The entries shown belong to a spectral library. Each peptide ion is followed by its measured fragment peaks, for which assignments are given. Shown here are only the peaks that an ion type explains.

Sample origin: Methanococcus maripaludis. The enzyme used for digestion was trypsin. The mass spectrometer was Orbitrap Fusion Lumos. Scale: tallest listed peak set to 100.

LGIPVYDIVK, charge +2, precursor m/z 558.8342
m=84.080;h=1 [immonium K-NH3]
m=86.096;h=70 [immonium L/I]
m=129.102;h=3 [y1-H2O+]
m=130.086;h=3 [y1-NH3+]
m=136.075;h=2 [immonium Y]
m=143.117;h=2 [a2+]
m=147.112;h=7 [y1+]
m=169.133;h=19 [PV-CO internal]
m=171.112;h=9 [b2+]
m=183.149;h=1 [IP-CO internal]
m=197.128;h=11 [PV internal]
m=201.123;h=2 [DI-CO internal]
m=211.144;h=1 [IP internal]
m=229.118;h=1 [DI internal]
m=246.181;h=5 [y2+]
m=263.138;h=1 [VY internal]
m=279.097;h=2 [YD internal]
m=284.196;h=6 [b3+]
m=328.185;h=1 [DIV internal]
m=359.265;h=6 [y3+]
m=360.192;h=4 [PVY internal]
m=378.165;h=3 [VYD internal]
m=392.181;h=5 [YDI internal]
m=417.242;h=68 [y7++]
m=473.784;h=3 [y8++]
m=474.290;h=6 [y4+]
m=475.218;h=29 [PVYD internal]
m=491.249;h=3 [VYDI internal]
m=588.302;h=18 [PVYDI internal]
m=637.354;h=26 [y5+]
m=687.369;h=8 [PVYDIV internal]
m=736.422;h=13 [y6+]
m=815.462;h=1 [y7-H2O+]
m=833.474;h=100 [y7+]
m=946.553;h=1 [y8+]
m=1003.577;h=6 [y9+]
Conf.: secure